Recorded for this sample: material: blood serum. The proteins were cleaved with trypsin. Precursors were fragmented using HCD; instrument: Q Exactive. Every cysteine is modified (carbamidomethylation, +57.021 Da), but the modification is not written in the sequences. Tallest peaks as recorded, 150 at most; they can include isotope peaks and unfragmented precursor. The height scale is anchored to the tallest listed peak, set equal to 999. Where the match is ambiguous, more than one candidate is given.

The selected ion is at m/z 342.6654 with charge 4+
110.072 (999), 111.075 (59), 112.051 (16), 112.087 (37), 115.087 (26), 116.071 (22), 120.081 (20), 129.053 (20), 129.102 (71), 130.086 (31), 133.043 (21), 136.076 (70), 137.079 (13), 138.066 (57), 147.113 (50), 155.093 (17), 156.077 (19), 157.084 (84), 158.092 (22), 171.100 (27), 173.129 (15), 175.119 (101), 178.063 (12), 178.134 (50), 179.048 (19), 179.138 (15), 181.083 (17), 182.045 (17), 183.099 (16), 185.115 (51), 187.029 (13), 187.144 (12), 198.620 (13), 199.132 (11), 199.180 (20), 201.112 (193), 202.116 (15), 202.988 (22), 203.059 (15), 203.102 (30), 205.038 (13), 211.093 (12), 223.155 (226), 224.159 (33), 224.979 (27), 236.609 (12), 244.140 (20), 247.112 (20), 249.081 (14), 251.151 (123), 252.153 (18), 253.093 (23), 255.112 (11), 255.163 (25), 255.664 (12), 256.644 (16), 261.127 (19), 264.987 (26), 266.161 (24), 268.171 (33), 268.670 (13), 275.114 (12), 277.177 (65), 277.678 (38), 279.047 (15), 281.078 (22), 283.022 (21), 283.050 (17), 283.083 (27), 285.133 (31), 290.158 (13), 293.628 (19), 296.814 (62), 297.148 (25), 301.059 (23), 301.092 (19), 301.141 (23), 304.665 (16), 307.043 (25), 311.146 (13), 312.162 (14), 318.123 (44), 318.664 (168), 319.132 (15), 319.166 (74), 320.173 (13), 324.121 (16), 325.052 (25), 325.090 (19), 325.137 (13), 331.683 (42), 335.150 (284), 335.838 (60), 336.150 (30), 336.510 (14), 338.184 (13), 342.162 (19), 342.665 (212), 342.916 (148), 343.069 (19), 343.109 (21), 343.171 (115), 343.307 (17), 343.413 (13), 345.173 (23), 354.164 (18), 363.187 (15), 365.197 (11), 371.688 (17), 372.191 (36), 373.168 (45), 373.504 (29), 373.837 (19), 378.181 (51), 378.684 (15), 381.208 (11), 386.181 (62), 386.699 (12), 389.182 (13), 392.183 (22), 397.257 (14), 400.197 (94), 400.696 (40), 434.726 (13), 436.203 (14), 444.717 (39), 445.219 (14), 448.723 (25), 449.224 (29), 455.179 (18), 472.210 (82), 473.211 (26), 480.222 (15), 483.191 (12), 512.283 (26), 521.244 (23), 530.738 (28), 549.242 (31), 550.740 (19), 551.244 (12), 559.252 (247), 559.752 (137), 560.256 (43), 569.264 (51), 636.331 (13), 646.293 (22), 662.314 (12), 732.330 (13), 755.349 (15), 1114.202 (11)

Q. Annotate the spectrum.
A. y1 +R 175.12; y2 +C 335.15; y3 +H 472.21; y3 2+ 236.61; y4 +P 569.26; y4 2+ 285.13; y5 +Y 732.33; y6 2+ +R 444.72; y6 3+ 296.81; y8 2+ +GD 530.74; y8 3+ 354.16; y9 2+ +G 559.25; y9 3+ 373.17; b2 +HI 251.15; b4 +GG 365.20; b4 2+ 183.10; b5 +D 480.22; b6 2+ +R 318.66; b7 2+ +Y 400.20; b8 2+ +P 448.72; b9 3+ +H 345.17; y1-NH3 158.09; y2-NH3 318.12; y3-NH3 455.18; y6-NH3 2+ 436.20; y9-NH3 2+ 550.74; b3-H2O 290.16; a2 223.16; precursor 4+ 342.67; internal-RY 320.17; internal-GGDR 386.18; imm H 110.07; imm R-NH3 112.09; imm C(cam) 133.04; imm Y 136.08; imm H isotope 111.08; imm Y isotope 137.08; a2 isotope 224.16; b2 isotope 252.15; y6 3+ isotope 297.15; b6 2+ isotope 319.17; y2 isotope 336.15; precursor 4+ isotope 342.92; y9 3+ isotope 373.50; y9 3+ 2nd isotope 373.84; b7 2+ isotope 400.70; y6 2+ isotope 445.22; y3 isotope 473.21; y9-NH3 2+ isotope 551.24; y9 2+ isotope 559.75; y9 2+ 2nd isotope 560.26

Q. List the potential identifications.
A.
* HIGGDRYPHCR (very high)

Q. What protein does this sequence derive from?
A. Ribonuclease-like 3 (LOC106604501, A0A1S3RS25), residues 107 to 117.